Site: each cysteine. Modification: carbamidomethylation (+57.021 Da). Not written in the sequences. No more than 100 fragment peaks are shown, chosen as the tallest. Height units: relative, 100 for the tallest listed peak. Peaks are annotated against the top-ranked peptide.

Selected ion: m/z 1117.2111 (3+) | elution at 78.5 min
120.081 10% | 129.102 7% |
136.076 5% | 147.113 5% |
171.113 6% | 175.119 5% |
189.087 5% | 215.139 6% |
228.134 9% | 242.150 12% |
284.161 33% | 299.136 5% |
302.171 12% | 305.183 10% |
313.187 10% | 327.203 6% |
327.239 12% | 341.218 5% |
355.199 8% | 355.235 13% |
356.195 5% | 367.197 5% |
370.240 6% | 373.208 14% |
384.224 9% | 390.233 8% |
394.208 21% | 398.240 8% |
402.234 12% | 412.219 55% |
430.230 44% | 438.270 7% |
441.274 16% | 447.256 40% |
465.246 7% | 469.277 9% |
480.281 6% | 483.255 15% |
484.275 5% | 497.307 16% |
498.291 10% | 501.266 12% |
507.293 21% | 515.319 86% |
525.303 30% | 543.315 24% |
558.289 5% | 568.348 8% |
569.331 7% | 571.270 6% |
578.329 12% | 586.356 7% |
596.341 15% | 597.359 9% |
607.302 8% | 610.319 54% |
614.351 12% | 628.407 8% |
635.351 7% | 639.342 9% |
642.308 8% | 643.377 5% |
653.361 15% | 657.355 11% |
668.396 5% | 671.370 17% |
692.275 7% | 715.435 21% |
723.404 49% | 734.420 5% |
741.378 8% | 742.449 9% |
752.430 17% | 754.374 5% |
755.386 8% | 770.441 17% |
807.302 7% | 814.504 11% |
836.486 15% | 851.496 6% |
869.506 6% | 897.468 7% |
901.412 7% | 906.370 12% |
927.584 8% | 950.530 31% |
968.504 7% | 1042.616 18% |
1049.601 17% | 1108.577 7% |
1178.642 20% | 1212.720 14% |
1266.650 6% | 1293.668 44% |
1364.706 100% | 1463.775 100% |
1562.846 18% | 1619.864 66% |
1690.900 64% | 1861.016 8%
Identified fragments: 147.113 y1, 305.183 y3, 515.319 y5, 628.407 y6, 715.435 y7, 814.504 y8, 927.584 y9, 1042.616 y10, 1212.720 y12, 692.275 b6, 807.302 b7, 906.370 b8, 129.102 y1-H2O, 497.307 y5-H2O, 498.291 y5-NH3, 1108.577 y21-NH3 2+, 120.081 immonium F
Candidate sequences:
1. MQDM[+15.9949]GLDVGPGDFAENLTTEGIDLVSLPLGTK (confidence 85%)
Molecular formula: C144H233N35O52S2; Precursor mass error: +0.3 ppm; Intensity explained: 16%; Bonds covered: 12 of 31; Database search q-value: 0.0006; Precursor neutral mass: 3348.611 Da; Stretches of unproven order: M1-L6, G9-E20, G21-I22, P28-L29, G30-T31
Likely also present: STLAGIAGVVADEVNILYGGSVK/2 at m/z 1117.11, with 189.087 b2, 302.171 b3, 373.208 b4, 390.233 y4, 430.230 b5, 447.256 y5, 543.315 b6, 610.319 y6, 614.351 b7, 671.370 b8, 723.404 y7, 770.441 b9, 836.486 y8, 869.506 b10, 950.530 y9, 1049.601 y10, 1178.642 y11, 1293.668 y12, 1364.706 y13, 1463.775 y14, 1562.846 y15, 1619.864 y16, 1690.900 y17, 1861.016 y19

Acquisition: The enzyme used for digestion was trypsin. The instrument in this experiment was Orbitrap Exploris 480; ions were fragmented by HCD.